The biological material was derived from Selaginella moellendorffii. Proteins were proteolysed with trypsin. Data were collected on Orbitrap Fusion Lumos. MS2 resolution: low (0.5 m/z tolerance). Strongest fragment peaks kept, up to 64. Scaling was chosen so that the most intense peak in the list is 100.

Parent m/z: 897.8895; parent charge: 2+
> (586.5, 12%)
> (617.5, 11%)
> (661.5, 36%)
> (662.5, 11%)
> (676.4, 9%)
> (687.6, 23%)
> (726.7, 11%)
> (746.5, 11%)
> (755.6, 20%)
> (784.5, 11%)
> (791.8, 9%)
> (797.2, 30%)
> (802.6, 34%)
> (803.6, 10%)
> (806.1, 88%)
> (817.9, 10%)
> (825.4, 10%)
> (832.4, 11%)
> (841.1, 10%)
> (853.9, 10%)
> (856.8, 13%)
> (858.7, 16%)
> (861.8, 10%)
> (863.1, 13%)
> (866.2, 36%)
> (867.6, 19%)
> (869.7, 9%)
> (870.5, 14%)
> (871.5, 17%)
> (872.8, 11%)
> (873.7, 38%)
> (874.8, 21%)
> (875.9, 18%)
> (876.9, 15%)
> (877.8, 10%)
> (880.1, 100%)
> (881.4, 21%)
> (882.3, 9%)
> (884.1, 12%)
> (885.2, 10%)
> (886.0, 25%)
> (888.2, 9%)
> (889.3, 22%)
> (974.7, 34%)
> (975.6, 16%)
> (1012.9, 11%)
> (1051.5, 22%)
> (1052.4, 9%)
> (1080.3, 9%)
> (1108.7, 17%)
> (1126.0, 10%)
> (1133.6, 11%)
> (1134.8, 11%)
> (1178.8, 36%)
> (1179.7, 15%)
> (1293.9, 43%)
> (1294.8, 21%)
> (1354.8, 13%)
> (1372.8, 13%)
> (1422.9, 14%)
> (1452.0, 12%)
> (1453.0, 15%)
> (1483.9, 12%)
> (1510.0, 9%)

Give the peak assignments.
586.5,y4
617.5,b6
687.6,y5
755.6,y13^2
797.2,y14-H2O^2
802.6,y6
806.1,y14^2
873.7,y7
874.8,y7 isotope
889.3,parent-H2O^2
974.7,y8
1108.7,b11
1178.8,y10
1179.7,y10 isotope
1293.9,y11
1294.8,y11 isotope
1354.8,b13-H2O
1372.8,b13
1422.9,y12

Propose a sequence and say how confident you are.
{"AITSEDGM(ox)TADTYEFK": "99%"}

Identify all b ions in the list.
b6, b11 and b13.

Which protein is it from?
GMP synthase [glutamine-hydrolyzing] (SELMODRAFT_93014, D8REZ5), residues 482 to 497; it is shared, with other genes numbering 1.